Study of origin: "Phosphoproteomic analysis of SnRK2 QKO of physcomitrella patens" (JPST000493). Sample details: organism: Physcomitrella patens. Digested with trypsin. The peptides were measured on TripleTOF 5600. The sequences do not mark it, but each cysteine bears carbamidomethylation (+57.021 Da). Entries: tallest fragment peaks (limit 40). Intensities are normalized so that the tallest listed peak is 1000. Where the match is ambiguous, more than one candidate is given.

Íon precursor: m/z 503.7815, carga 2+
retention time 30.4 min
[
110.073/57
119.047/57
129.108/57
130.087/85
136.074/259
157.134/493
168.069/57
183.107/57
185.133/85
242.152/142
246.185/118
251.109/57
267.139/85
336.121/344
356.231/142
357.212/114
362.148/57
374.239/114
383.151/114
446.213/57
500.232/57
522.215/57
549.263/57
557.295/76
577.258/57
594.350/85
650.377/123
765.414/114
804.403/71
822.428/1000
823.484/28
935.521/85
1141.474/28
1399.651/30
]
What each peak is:
| m/z | ion |
|---|---|
| 246.185 | y2 +VK |
| 374.239 | y3 +Q |
| 650.377 | y5 +YL |
| 765.414 | y6 +D |
| 822.428 | y7 +G |
| 935.521 | y8 +L |
| 242.152 | b3 +ALG |
| 130.087 | y1-17 |
| 356.231 | y3-18 |
| 357.212 | y3-17 |
| 157.134 | a2 |
| 336.121 | internal GDY |
| 136.074 | immonium Y |
Proposed sequence: ALGDYLQVK (99%)
Matched intensity: 71% | Backbone bonds with an ion: 6 of 8 | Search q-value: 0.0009 | Observed mass: 1005.548 Da